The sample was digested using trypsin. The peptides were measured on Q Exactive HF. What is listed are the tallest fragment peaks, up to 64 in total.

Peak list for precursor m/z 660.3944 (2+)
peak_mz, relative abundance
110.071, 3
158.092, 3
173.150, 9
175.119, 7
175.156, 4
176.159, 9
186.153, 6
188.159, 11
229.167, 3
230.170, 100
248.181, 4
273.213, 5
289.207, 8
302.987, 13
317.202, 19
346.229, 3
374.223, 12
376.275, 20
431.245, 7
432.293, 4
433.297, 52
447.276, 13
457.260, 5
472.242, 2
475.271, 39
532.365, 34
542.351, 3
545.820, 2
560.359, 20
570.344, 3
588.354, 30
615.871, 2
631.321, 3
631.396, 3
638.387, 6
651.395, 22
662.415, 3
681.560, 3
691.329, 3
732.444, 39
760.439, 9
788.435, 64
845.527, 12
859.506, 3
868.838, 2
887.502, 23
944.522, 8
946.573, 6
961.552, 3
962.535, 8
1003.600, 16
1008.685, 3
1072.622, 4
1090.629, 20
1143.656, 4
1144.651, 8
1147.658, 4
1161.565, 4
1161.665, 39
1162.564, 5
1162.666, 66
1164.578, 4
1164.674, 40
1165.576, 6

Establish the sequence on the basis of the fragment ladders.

Precursor record: m/z 660.3944 | charge 2+ | neutral mass 1318.774 Da.

Series: y; read from: C-terminus; start: water plus a proton (19.018):
y1 376.275: +357.257 = K(+229.16)
y2 433.297: +57.022 = G
y3 532.365: +99.068 = V
y5 732.444: +200.079 = tentatively A + E, or C + P, order unknown
y6 845.527: +113.083 = L/I
y7 946.573: +101.046 = T
y8 1003.600: +57.027 = G
Delta (MH+ - last y): 316.18 = S with the terminal +229.16

The b ladder begins at 1.007 (a proton) and is read from the N-terminus:
b1 317.202: +316.195 = S with the terminal +229.16
b2 374.223: +57.021 = G
b3 475.271: +101.048 = T
b4 588.354: +113.083 = L/I
b6 788.435: +200.081 = tentatively A + E, or C + P, order unknown
b7 887.502: +99.067 = V
b8 944.522: +57.020 = G
The gap from the last b ion to the whole peptide (MH+, less water) is 357.25, which corresponds to K(+229.16)

Putting the steps together: [+229.1629]-SGTL[200.081]VGK[+229.1629]. This is not a full sequence. L is written for L/I.

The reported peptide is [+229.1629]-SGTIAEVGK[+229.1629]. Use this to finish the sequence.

200.081 Da is AE, whose residues add up to 200.080.
Calculated mass 1318.786 Da; observed 1318.774 Da.

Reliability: 99%
Explained peaks:
  230.17 intact tag
  788.44 b6
  433.30 y2
  732.44 y5
  475.27 b3
  532.37 y3
  588.35 b4
  887.50 b7
  651.40 p-H2O++
  560.36 a4
  376.28 y1
  317.20 b1
  1003.60 y8
  447.28 a3
  845.53 y6
  374.22 b2
  760.44 a6
  289.21 a1
  944.52 b8
  946.57 y7
  457.26 b3-H2O
  346.23 a2
  570.34 b4-H2O
  859.51 a7